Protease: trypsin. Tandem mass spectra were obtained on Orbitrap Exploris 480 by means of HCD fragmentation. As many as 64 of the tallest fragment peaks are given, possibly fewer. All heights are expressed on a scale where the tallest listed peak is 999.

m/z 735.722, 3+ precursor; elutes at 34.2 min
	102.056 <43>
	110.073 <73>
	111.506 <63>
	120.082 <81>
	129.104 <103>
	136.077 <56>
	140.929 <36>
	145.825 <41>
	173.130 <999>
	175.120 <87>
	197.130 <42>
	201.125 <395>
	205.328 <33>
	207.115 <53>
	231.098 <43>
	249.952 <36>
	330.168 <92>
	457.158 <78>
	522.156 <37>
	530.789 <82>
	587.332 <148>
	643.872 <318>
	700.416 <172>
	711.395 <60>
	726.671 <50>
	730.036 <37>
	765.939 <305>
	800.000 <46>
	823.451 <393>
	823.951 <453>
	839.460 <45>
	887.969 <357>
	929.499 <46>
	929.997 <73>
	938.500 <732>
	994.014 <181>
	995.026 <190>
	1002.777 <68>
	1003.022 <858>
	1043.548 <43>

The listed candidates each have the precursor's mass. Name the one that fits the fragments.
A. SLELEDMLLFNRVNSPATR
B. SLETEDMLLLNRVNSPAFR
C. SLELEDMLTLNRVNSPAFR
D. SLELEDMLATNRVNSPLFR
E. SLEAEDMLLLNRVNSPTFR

Choose B, SLETEDMLLLNRVNSPAFR. The b and y ions that match come to 5 for A, 12 for B, 7 for C, 5 for D and 5 for E.

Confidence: 99%
Annotation: E immonium (102.056); F immonium (120.082); a2 (173.130); y1 (175.120); b2 (201.125); int. ET (231.098); b3 (330.168); y9^2 (530.789); y10^2 (587.332); y11^2 (643.872); y12^2 (700.416); y13^2 (765.939); y14^2 (823.451); y14^2 M+1 (823.951); y15^2 (887.969); y8-NH3 (929.499); y16^2 (938.500); y17-H2O^2 (994.014); y17^2 (1003.022); y9-NH3 (1043.548)